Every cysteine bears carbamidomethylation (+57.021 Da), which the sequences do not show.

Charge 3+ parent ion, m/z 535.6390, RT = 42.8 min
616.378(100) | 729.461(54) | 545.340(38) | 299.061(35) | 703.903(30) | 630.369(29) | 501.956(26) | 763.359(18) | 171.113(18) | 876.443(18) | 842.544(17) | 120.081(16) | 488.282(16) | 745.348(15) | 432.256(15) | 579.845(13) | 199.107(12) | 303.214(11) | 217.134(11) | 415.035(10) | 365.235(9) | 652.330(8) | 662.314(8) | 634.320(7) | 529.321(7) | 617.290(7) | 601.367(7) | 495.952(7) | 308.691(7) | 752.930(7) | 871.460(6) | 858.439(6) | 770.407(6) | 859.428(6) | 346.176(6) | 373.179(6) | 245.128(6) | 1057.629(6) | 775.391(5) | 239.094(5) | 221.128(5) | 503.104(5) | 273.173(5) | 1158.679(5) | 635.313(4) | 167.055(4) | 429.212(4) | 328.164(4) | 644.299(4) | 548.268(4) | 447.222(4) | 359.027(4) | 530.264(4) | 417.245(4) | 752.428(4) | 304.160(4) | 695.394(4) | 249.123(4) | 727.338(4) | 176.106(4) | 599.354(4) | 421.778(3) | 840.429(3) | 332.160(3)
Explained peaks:
303.214 → y2
432.256 → y3
545.340 → y4
273.173 → y4 2+
616.378 → y5
308.691 → y5 2+
729.461 → y6
365.235 → y6 2+
842.544 → y7
421.778 → y7 2+
1057.629 → y9
529.321 → y9 2+
1158.679 → y10
579.845 → y10 2+
630.369 → y11 2+
703.903 → y12 2+
752.428 → y13 2+
501.956 → y13 3+
199.107 → b2
346.176 → b3
447.222 → b4
548.268 → b5
763.359 → b7
876.443 → b8
599.354 → y5-NH3
695.394 → y12-NH3 2+
328.164 → b3-H2O
429.212 → b4-H2O
530.264 → b5-H2O
617.290 → b6-H2O
745.348 → b7-H2O
858.439 → b8-H2O
171.113 → a2
217.134 → int PF-CO
221.128 → int FT-CO
245.128 → int PF
249.123 → int FT
662.314 → int PFTTSQ
120.081 → F immonium
752.930 → y13 2+ iso1
Peptide: TPFTTSQLLALERK
Match probability: 99%
PTMs: none
Monoisotopic mass: 1603.8934 Da
Precursor error: +1.1 ppm
Source protein: Homeobox protein MSX-2 (MSX2, P35548)
Position in protein: 147-160
Protein's organism: Homo sapiens
Measured neutral mass: 1603.895 Da

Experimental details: Sampled organism(s): Homo sapiens. Cleaved with trypsin. Fragmentation mode: HCD.